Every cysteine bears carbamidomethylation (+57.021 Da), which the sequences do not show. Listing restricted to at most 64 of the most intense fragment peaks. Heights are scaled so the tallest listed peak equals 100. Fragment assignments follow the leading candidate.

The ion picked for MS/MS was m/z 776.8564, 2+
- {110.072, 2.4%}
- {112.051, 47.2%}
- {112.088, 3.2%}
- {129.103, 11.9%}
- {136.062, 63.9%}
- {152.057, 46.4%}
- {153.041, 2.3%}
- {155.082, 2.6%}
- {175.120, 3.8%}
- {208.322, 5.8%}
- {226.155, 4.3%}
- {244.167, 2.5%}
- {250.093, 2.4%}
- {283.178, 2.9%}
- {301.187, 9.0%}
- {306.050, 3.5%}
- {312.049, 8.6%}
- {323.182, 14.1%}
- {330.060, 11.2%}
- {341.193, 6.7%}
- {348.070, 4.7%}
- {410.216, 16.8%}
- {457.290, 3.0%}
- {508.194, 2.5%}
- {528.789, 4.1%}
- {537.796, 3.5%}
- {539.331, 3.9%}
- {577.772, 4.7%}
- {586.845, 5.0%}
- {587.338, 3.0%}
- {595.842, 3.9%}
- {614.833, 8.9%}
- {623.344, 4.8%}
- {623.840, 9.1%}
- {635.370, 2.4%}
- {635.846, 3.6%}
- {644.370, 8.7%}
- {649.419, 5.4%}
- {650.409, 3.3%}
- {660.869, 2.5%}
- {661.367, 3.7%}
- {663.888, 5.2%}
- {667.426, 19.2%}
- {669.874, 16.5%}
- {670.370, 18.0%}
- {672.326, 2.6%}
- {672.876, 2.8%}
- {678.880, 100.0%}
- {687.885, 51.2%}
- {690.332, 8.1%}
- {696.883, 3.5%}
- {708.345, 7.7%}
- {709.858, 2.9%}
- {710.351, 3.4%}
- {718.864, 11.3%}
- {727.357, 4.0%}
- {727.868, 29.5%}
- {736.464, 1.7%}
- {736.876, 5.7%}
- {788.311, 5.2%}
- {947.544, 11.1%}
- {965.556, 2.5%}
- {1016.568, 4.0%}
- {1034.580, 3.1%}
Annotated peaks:
112.088 → Imm-R-NH3
129.103 → y1-H2O
226.155 → y2-H2O
244.167 → y2
283.178 → y3-H2O
301.187 → y3
323.182 → b3-H3PO4
341.193 → PRS internal
410.216 → b4-H3PO4
457.290 → y4
508.194 → b4
577.772 → b10-H3PO4^2
595.842 → y11-H3PO4^2
644.370 → y12-H3PO4^2
650.409 → y6-NH3
667.426 → y6
727.868 → parent-H3PO4^2
788.311 → b7-H3PO4
947.544 → y9-H3PO4
1034.580 → y10-H3PO4
Top candidate: S(ph)PRSPNS(ph)PLRGPK
Confidence in the match: fairly high
PTMs: phosphorylation on S1 and phosphorylation on S7
Chemical formula: C59H103N21O24P2
Theoretical neutral mass: 1551.6960 Da
Precursor mass error: +1.4 ppm
Matched intensity: 24%
Protein: Uncharacterized protein (NCU07192, Q1K5V2)
Residues: 34-46
Organism: Neurospora crassa
Measured neutral mass: 1551.698 Da

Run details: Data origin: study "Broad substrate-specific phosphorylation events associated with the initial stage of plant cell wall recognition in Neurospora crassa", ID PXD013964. The analysed material came from Neurospora crassa. Sample details: strain: FGSC 2489; genotype: wild type; medium: Vogel's salts, pre-grown on 2% sucrose; treatment: D-xylose; dose: 2 mM; time: 2 minute; extract: IMAC phosphopeptide enrichment. Protein digestion was performed with trypsin. Data were collected on Q Exactive.